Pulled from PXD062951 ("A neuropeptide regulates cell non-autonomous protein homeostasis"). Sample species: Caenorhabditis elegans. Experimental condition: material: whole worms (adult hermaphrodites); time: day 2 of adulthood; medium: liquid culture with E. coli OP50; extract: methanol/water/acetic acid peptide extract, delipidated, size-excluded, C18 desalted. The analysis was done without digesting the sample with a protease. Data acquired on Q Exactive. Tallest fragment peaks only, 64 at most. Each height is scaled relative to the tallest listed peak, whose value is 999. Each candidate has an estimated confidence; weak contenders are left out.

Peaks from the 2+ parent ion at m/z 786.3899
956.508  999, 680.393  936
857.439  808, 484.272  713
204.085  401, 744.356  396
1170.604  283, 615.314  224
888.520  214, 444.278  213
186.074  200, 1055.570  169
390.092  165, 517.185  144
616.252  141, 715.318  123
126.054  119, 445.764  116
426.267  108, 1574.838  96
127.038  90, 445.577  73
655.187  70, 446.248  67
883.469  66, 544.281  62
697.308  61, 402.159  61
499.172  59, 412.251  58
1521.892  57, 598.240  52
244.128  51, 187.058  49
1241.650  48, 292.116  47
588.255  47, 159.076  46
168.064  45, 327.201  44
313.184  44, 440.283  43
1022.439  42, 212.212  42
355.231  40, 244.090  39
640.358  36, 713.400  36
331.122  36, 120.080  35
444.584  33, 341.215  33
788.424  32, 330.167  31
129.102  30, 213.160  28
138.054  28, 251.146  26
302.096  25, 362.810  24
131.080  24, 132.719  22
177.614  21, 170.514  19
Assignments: a2 at 131.08, b2 at 159.08, VI internal at 213.16, AGD internal at 244.09, y2 at 244.13, DAD internal at 302.10, b4 at 331.12, b5 at 402.16, b6-18 at 499.17, b6 at 517.19, y5 at 544.28, a7 at 588.26, b7-18 at 598.24, y6 at 615.31, b7 at 616.25, b8-18 at 697.31, b8 at 715.32, y7 at 744.36, y8 at 857.44, y9 at 956.51, y10 at 1055.57, y11 at 1170.60, y12 at 1241.65
Top candidate: SAGDADVVIEARSGPQ 0.98
Formula: C64H106N20O26; Precursor error: +4.2 ppm; Explained intensity: 46%; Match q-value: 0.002; Protein: Neuropeptide-Like Protein (nlp-20, Q94233); Species: Caenorhabditis elegans; Observed mass: 1570.765 Da